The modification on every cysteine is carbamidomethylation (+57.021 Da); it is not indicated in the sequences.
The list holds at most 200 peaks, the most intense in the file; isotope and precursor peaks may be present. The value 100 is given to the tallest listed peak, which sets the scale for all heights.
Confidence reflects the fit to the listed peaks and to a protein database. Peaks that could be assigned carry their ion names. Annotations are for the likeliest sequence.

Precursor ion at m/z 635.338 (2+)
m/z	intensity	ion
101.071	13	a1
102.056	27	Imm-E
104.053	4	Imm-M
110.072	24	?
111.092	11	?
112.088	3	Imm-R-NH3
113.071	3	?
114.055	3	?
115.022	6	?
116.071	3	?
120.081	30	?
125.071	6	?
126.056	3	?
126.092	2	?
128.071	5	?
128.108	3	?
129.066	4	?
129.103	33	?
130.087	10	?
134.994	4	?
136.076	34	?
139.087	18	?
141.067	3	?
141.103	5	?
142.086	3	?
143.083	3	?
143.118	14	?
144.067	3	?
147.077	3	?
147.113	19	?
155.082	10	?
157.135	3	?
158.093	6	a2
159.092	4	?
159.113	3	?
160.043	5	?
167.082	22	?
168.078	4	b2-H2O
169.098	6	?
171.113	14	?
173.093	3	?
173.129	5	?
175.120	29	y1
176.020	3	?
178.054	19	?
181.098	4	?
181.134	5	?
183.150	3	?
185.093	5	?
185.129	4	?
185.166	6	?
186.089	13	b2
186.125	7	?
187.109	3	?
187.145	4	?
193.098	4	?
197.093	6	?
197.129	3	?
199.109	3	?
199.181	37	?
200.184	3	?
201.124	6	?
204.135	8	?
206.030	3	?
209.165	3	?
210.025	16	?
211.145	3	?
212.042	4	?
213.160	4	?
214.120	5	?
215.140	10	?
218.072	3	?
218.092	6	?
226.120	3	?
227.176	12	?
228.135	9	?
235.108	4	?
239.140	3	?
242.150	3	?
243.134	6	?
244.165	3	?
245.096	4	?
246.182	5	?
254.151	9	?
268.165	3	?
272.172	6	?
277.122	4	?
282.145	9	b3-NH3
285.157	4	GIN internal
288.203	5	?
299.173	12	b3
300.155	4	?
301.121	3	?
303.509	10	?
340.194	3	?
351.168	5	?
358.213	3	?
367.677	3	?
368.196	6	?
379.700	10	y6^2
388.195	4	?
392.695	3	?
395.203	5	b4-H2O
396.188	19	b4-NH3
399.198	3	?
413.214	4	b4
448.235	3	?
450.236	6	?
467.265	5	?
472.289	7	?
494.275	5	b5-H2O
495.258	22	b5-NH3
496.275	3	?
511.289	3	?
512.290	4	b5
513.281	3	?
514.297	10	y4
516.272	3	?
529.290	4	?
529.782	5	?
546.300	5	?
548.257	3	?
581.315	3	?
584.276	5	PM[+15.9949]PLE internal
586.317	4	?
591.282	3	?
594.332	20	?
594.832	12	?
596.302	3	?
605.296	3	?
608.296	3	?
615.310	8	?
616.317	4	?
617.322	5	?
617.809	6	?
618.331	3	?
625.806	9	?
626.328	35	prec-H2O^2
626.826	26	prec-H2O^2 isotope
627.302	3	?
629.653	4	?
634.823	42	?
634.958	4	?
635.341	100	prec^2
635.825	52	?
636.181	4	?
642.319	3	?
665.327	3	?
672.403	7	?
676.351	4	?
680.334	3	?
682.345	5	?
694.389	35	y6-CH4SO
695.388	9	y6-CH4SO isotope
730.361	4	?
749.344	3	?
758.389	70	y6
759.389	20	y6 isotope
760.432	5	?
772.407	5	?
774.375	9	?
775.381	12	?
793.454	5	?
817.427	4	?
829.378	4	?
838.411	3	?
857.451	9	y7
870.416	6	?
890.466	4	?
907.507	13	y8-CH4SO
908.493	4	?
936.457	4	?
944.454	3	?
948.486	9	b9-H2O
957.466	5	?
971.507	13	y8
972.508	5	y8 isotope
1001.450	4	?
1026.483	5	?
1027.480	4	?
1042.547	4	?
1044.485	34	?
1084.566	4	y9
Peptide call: QGINVPM[+15.9949]PLER
Reliability: 99%
Formula: C54H92N16O17S
Theoretical neutral mass: 1268.6547 Da
Matched intensity: 35%
Protein: ATP synthase subunit alpha (atpA, A0ABT6TVB1)
Protein positions: 422-432
Neutral mass: 1268.661 Da

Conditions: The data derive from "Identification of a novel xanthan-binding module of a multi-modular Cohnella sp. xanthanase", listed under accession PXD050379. The sample is from Cohnella sp. The sample: strain: 56 VKM B-36720; genome: JAZDQE000000000; material: culture supernatant (secretome); extract: in-gel tryptic digest. The digesting enzyme was trypsin. Recorded with HCD fragmentation (instrument: Q Exactive HF).